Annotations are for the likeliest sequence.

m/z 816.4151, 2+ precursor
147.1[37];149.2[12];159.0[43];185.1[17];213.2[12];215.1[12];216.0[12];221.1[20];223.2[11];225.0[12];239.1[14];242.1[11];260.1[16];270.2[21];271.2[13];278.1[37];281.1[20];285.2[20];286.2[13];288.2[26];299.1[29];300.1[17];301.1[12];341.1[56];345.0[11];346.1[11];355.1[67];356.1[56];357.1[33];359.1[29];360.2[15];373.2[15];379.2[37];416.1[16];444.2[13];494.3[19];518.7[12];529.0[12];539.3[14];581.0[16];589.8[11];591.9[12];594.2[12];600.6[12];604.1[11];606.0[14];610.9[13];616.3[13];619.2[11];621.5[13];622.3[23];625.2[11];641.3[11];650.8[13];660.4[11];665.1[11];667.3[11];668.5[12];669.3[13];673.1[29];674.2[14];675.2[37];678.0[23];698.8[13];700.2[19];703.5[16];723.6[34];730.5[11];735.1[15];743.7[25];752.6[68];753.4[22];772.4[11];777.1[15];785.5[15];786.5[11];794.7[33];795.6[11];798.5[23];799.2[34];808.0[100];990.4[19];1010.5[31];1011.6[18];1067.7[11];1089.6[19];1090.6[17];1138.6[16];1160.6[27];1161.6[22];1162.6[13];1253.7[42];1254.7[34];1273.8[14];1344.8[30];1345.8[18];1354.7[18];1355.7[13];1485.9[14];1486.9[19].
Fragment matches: 147.1 [y1 +K]; 278.1 [y2 +M]; 379.2 [y3 +T]; 494.3 [y4 +D]; 622.3 [y5 +Q]; 990.4 [y8 +RPD]; 1089.6 [y9 +V]; 1160.6 [y10 +A]; 581.0 [y10++]; 1344.8 [y12 +AL]; 673.1 [y12++]; 723.6 [y13++ +T]; 288.2 [b2 +WT]; 359.1 [b3 +A]; 798.5 [b7]; 1010.5 [b9 +PD]; 1138.6 [b10 +Q]; 1253.7 [b11 +D]; 1354.7 [b12 +T]; 270.2 [b2-H2O]; 341.1 [b3-H2O]; 444.2 [a4]; 260.1 [a2 or y2-H2O]; 1011.6 [b9 13C]; 1161.6 [y10 13C]; 1254.7 [b11 13C]; 1345.8 [y12 13C]; 1355.7 [b12 13C]
ID: WTALAVRPDQDTMK [firm]
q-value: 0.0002; Source protein: Glucanase (Ccel_0732, B8I7V4); Residues whose order the peaks leave open: P8-D9

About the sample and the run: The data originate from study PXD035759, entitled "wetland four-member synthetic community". The sample: organism: Ruminiclostridium cellulolyticum + Desulfovibrio vulgaris + Methanospirillum hungatei + Methanosaeta concilii; strain: H10 + Hildenborough + JF-1 + GP6; material: cells (quad-culture cell pellet); medium: modified VM medium with 10 g/L cellulose. Proteins were digested with trypsin. For these measurements the instrument was LTQ Orbitrap Elite and fragmentation was done by HCD. Fragment m/z values are accurate only to about 0.5.